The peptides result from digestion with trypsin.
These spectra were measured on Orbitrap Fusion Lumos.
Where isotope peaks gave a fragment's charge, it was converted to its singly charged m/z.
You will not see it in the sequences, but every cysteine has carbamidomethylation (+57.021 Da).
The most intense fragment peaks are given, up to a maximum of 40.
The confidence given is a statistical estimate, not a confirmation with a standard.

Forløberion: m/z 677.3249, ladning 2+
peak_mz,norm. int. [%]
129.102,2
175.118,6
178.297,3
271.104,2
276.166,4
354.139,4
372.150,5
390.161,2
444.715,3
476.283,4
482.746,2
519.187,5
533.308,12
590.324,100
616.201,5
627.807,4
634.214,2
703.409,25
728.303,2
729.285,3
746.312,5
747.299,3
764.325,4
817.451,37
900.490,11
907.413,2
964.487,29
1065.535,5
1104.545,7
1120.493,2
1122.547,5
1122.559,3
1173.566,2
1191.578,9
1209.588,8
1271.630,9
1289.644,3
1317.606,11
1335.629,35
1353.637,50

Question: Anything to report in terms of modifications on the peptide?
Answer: Yep: oxidation on M6.

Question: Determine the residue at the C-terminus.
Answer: That is arginine (R).

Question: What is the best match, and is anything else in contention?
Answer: SGSGTM[+15.9949]NLGGSLTR
How sure: high

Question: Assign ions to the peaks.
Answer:
175.12	y1
276.17	y2
476.28	y4
533.31	y5
590.32	y6
703.41	y7
817.45	y8
964.49	y9
482.75	y9 2+
1065.54	y10
1122.56	y11
1209.59	y12
390.16	b5
764.33	b8
900.49	y9-CH4SO
1104.55	y11-H2O
1191.58	y12-H2O
271.10	b4-H2O
372.15	b5-H2O
519.19	b6-H2O
634.21	b7-NH3
746.31	b8-H2O
747.30	b8-NH3
1353.64	prec